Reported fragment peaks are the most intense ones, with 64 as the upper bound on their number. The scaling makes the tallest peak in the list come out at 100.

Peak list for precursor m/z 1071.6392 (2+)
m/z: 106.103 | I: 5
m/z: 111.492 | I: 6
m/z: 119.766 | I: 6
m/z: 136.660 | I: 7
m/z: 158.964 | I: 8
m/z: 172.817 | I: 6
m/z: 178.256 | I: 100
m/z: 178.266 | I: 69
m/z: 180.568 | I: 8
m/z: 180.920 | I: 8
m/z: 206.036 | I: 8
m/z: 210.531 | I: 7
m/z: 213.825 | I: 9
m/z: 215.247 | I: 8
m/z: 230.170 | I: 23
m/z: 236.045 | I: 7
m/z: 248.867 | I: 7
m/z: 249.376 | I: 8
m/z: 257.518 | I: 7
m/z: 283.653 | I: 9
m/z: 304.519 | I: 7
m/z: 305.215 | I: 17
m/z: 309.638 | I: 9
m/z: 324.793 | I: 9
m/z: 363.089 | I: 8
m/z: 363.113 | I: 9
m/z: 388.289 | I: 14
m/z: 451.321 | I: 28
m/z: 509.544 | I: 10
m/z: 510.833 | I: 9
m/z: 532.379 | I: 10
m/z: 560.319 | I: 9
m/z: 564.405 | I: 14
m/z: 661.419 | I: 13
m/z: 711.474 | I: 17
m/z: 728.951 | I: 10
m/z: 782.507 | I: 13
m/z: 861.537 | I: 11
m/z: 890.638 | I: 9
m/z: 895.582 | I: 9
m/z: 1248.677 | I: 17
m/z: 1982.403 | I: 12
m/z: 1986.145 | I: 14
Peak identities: 451.321 (y1), 564.405 (y2), 711.474 (y3), 782.507 (y4), 532.379 (b2), 661.419 (b3), 861.537 (b5), 305.215 (tag ion)
Candidate peptides:
- K(tmtpro)VESLQEEIAFLK(tmtpro) - 0.80
- (tmtpro)-KVESLQEEIAFLK(tmtpro) - 0.15

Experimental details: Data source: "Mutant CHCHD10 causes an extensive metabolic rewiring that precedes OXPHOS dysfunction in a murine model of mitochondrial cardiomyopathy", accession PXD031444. The biological source of the sample is Mus musculus. Sample details: material: heart. The protein sample was treated with trypsin for digestion. Mass spectrometer Orbitrap Fusion Lumos, fragmentation HCD.